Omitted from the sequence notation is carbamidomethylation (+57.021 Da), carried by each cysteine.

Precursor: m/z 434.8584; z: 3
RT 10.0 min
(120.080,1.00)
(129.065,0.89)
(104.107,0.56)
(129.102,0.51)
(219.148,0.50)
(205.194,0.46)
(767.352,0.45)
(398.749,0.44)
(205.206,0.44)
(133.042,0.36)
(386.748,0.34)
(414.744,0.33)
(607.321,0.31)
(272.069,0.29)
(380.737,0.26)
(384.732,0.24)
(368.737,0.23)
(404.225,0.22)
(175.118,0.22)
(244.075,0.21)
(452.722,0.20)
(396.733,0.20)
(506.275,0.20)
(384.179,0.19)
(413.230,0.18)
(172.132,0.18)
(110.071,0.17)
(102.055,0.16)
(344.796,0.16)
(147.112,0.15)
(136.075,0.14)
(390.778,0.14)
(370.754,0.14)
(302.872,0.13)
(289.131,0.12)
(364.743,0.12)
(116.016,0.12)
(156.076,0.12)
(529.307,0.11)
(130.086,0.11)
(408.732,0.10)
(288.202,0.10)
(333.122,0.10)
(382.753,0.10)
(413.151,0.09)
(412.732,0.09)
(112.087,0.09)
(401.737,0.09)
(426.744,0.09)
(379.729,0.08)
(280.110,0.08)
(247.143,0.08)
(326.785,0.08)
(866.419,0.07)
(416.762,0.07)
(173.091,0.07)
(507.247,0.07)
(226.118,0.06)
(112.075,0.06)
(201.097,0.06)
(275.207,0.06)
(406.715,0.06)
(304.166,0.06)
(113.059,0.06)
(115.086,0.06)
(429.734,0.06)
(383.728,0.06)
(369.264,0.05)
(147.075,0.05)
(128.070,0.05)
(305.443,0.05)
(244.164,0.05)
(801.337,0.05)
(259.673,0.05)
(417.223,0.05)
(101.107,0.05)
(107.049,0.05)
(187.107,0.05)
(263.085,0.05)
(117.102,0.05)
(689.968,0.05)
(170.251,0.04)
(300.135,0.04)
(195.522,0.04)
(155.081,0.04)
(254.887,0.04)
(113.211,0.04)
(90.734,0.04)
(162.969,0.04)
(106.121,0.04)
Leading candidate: ECFVCTACKK
Confidence: confident, 99%
Molecular formula: C53H87N15O17S3
Calculated mass: 1301.5567 Da
Precursor error: -2.5 ppm
Share of listed intensity explained: 29%
Bonds covered: 7 of 9
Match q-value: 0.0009
From protein: Four and a half LIM domains protein 2 (Fhl2, O70433)
Protein positions: 184-193
Protein's organism: Mus musculus
Measured neutral mass: 1301.553 Da
Ion assignments: imm(K) 101.107, a1 102.055, imm(F) 120.080, y1-H2O 129.102, y1-NH3 130.086, imm(C(cam)) 133.042, y1 147.112, b2-H2O 272.069, y2 275.207, y5²⁺ 304.166, internal-CTA 333.122, y6²⁺ 384.179, y3-H2O 417.223, y4 506.275, y8²⁺ 507.247, y5 607.321, y6 767.352, y7 866.419

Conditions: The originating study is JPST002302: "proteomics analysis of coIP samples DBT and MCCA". Sample: Mus musculus. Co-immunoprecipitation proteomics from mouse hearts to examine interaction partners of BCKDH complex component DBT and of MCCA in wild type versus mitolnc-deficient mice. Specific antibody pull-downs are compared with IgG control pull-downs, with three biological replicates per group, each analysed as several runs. Recorded for this sample: genotype: wild type; treatment: anti-DBT antibody pull-down. Digestion was done with trypsin. Recorded with HCD fragmentation (instrument: Q Exactive).